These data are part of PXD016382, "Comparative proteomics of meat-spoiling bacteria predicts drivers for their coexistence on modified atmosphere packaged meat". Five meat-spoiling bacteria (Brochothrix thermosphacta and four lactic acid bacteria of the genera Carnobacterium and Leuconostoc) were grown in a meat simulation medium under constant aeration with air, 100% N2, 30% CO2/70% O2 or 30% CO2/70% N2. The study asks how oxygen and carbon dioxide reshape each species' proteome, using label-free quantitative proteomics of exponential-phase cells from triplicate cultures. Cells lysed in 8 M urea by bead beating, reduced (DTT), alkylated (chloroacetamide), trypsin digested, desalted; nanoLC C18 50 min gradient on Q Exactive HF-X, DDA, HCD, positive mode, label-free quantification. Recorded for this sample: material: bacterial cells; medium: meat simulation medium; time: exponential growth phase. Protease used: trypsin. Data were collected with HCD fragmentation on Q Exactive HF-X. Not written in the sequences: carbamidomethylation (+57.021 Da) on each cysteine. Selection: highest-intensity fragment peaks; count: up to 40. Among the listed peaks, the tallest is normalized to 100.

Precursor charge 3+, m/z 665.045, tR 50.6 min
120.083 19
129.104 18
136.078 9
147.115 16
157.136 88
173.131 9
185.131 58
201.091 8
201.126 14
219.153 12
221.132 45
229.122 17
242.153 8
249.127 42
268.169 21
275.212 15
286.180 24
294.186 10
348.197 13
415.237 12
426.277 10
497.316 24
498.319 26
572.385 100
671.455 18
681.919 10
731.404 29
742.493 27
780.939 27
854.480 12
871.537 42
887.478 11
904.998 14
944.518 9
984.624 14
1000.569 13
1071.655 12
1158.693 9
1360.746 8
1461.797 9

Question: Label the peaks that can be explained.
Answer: 147.115: y1, 275.212: y2, 572.385: y5, 671.455: y6, 742.493: y7, 871.537: y8, 984.624: y9, 1071.655: y10, 1158.693: y11, 1360.746: y13, 1461.797: y14, 731.404: y14++, 780.939: y15++, 854.480: y16++, 904.998: y17++, 185.131: b2, 286.180: b3, 129.104: y1-H2O, 268.169: b3-H2O, 415.237: b4-H2O, 157.136: a2, 173.131: internal VT-CO, 201.091: internal EA, 201.126: internal VT, 221.132: internal TF-CO, 249.127: internal TF, 348.197: internal TFV, 426.277: internal PSIK, 120.083: Imm-F

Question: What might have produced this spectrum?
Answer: ALTFVTDSSSIEAVPSIKK [almost certain, 99%]

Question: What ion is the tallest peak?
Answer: m/z 572.385 corresponds to y5, i.e. the last 5 residues (PSIKK), charge 1+.

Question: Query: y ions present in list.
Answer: y1, y2, y5, y6, y7, y8, y9, y10, y11, y13, y14, y15, y16 and y17.

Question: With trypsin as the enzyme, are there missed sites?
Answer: Missed cleavage count: 1; located after K18.

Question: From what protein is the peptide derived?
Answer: Ribonucleoside-diphosphate reductase (CNY62_10775, A0A1D2L5W9, Brochothrix thermosphacta), residues 442 to 460 (not unique: other genes encoding it, 1).